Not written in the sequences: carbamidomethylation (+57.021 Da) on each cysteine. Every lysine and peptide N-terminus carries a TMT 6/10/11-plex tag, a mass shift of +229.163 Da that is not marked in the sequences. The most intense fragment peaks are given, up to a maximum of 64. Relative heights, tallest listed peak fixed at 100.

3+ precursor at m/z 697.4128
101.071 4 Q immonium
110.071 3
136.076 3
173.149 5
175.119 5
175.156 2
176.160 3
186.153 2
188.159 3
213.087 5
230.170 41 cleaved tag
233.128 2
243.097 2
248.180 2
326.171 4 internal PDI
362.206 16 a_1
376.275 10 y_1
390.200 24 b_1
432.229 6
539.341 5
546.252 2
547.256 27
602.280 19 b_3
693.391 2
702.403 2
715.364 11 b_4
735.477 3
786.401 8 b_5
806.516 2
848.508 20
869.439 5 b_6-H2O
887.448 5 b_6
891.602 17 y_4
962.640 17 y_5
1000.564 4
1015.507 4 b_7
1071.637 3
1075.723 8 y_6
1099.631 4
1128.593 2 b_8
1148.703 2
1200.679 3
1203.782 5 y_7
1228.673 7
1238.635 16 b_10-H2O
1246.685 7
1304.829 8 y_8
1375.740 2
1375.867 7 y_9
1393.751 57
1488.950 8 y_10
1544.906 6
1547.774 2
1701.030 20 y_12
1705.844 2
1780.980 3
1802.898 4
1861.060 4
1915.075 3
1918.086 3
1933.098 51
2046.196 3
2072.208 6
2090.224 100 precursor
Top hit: CPDIATQLAGTKK [99%]
PTMs: only the fixed ones | Chemical formula: C83[13C]12H163N20[15N]3O26S | Calculated mass: 2089.2174 Da | Error: -0.4 ppm | Matched intensity: 56% | Bonds covered: 9 of 12 | From protein: Glutathione synthetase (GSS, P48637) | Residues: 294-306 | Species: Homo sapiens | Observed mass: 2089.217 Da | Order not fixed by the main ion series: P2-D3, G10-K12

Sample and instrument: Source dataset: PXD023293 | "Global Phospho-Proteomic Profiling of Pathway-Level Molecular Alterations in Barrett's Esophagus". Biological source: Homo sapiens. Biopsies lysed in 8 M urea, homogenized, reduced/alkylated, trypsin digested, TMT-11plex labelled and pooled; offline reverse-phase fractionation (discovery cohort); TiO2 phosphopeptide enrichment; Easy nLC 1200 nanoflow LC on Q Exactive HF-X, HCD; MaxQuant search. Recorded for this sample: material: esophageal biopsy; multiplexed: Barrett's esophagus, paired adjacent normal and non-Barrett's control biopsies. Digested with trypsin. Instrument of acquisition: Q Exactive HF-X. These are deconvoluted peaks, so an ion of higher charge, the precursor included, can appear at its 1+ m/z.